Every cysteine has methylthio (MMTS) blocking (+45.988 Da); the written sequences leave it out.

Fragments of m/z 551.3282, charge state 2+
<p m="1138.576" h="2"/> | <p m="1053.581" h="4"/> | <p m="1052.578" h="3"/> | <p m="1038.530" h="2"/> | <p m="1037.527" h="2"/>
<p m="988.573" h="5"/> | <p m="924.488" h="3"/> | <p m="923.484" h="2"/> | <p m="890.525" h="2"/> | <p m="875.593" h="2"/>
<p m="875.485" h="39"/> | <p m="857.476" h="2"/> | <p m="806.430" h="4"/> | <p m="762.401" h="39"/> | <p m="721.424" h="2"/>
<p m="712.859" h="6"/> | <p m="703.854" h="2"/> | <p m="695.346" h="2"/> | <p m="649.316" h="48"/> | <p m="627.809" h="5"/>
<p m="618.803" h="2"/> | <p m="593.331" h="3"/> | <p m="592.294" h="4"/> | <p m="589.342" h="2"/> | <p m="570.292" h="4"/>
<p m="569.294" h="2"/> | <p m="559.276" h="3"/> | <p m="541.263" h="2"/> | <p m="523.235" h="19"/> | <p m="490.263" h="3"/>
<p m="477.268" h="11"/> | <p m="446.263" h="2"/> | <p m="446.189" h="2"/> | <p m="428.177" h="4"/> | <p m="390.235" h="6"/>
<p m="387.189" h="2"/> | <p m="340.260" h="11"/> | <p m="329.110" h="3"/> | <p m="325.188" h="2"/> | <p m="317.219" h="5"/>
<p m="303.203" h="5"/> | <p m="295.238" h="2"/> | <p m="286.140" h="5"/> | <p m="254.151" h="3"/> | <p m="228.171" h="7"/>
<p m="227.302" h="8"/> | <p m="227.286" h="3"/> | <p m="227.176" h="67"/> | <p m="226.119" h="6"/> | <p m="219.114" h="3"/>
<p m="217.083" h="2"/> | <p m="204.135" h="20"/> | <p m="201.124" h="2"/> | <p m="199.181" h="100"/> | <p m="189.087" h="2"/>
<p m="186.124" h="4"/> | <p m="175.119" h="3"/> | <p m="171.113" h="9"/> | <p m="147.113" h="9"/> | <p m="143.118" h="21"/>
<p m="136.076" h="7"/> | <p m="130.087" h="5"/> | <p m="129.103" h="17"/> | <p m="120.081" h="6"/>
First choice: LLLIGDSSVGK, 0.99
Mods: none
Calculated monoisotopic mass: 1100.6441 Da
Mass error: -2.1 ppm
Explained intensity: 73%
Protein match: Ras-related protein RABD1 (RABD1, Q9ZRE2)
Location: 11-21
Species: Arabidopsis thaliana
Measured neutral mass: 1100.642 Da
Peak annotations: 199.18 = a(2), 227.18 = b(2), 649.32 = y(7), 875.49 = y(9), 762.40 = y(8), 143.12 = internal IG-CO, 204.14 = y(2), 129.10 = y(1)-H2O, 477.27 = y(5), 340.26 = b(3), 147.11 = y(1), 171.11 = internal IG, 390.24 = y(4), 130.09 = y(1)-NH3, 988.57 = y(10), 303.20 = y(3), 286.14 = internal IGD, 592.29 = y(6), 186.12 = y(2)-H2O, 857.48 = y(9)-H2O

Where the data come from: Source organism: Arabidopsis thaliana. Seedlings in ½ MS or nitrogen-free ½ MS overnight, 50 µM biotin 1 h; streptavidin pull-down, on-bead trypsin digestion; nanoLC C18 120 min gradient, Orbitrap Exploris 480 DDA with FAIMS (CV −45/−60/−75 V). The sample: strain: Col-0; material: seedlings, 7-day-old; extract: streptavidin pull-down of biotinylated proteins, on-bead trypsin digest. Proteins were digested with trypsin. Measured on Orbitrap Exploris 480 (HCD).